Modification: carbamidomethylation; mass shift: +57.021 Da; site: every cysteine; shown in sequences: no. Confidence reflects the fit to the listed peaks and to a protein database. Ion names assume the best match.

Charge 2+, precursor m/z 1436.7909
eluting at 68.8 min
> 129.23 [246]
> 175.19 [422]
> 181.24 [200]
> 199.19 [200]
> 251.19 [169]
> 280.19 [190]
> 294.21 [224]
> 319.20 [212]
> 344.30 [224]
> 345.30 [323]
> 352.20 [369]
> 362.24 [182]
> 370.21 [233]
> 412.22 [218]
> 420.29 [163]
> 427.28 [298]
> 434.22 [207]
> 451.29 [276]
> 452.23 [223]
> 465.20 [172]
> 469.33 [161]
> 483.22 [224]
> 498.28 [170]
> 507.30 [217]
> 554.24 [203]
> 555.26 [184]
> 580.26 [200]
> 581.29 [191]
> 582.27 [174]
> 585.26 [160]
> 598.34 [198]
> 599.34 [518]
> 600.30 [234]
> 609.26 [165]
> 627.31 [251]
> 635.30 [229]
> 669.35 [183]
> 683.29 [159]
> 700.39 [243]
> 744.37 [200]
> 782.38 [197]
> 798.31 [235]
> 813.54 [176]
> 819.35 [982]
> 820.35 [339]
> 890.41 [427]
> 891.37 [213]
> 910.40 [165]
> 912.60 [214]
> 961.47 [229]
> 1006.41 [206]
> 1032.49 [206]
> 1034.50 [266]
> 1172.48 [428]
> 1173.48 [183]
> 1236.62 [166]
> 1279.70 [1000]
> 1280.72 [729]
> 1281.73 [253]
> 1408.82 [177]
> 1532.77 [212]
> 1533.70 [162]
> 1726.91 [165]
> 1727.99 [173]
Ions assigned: 1279.70 is y12, 1280.72 is y12+i, 599.34 is y5, 175.19 is y1, 700.39 is y6, 600.30 is y5+i, 344.30 is b3-H2O, 912.60 is y8, 362.24 is b3, 813.54 is y7, 1727.99 is y16+i, 1236.62 is b24(2+), 1726.91 is y16, 910.40 is b9, 683.29 is y6-NH3
Candidates, best first:
  FTIAASFGN[Deamidated]VHGVYKPGNVVLTPTILR	40%
  FTIAASFGNVHGVYKPGN[Deamidated]VVLTPTILR	25%
  none of these	35%
Positional isomers that this scan does not fully resolve.

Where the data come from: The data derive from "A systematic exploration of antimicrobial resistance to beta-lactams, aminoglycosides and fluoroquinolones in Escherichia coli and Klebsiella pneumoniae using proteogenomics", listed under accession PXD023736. The sample originates from Escherichia coli. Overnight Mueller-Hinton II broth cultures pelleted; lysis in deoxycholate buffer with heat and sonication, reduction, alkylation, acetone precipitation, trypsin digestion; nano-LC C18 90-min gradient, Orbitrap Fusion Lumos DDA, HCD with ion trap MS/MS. Sample conditions: material: cell pellet; medium: Mueller-Hinton II broth; time: overnight culture. The protein sample was treated with trypsin for digestion. Instrument used: Orbitrap Fusion Lumos. Fragmentation used: HCD. MS2 resolution: low (0.5 m/z tolerance).